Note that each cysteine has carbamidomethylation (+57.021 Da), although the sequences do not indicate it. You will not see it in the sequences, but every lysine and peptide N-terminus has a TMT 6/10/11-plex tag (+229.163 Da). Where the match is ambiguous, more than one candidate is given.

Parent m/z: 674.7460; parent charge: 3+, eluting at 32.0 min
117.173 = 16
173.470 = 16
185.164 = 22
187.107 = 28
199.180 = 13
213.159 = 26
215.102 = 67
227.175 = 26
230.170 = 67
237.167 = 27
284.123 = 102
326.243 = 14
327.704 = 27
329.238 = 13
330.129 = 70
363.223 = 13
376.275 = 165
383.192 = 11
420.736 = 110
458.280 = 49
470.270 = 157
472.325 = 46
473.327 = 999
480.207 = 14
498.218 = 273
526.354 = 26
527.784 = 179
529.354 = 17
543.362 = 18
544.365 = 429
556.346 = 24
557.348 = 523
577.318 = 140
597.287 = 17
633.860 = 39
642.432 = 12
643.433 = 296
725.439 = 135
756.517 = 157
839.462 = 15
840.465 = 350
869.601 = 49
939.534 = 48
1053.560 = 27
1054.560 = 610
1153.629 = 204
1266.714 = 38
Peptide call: VEVPADVDVILVAPK
Confidence: 99%
PTMs: only the fixed ones | Chemical formula: C88[13C]8H162N18[15N]2O26 | Intensity explained: 85% | Cleavages seen: 13 of 14 | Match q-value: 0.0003 | Protein: Ketol-acid reductoisomerase, mitochondrial (CTHT_0051680, G0SDG3) | Location: 192-206 | Observed mass: 2021.216 Da | Order not shown by the fragments: P4-A5
Fragment ions: 185.164 -> internal VI-CO, 187.107 -> internal DV-CO, 199.180 -> internal IL-CO, 213.159 -> internal VI, 215.102 -> internal DV, 227.175 -> internal IL, 230.170 -> cleaved tag, 237.167 -> y2++, 284.123 -> internal PAD, 326.243 -> internal VIL, 329.238 -> b1, 330.129 -> internal DVD, 376.275 -> y1, 383.192 -> internal VPAD, 458.280 -> b2, 473.327 -> y2, 498.218 -> internal PADVD, 526.354 -> y3-H2O, 529.354 -> a3, 544.365 -> y3, 557.348 -> b3, 597.287 -> internal PADVDV, 643.433 -> y4, 725.439 -> b5, 756.517 -> y5, 840.465 -> b6, 869.601 -> y6, 939.534 -> b7, 1054.560 -> b8, 1153.629 -> b9, 1266.714 -> b10

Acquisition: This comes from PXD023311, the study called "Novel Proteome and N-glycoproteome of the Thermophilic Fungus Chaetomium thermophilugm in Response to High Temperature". Organism(s): Thermochaetoides thermophila. Experimental condition: strain: CGMCC 3.17990; material: mycelium; medium: CCM medium; time: 3 days growth; temperature: 30, 50 and 55 °C mixed in one TMT set; fraction: 1. Digest: trypsin. Recorded with HCD fragmentation (instrument: Q Exactive Plus).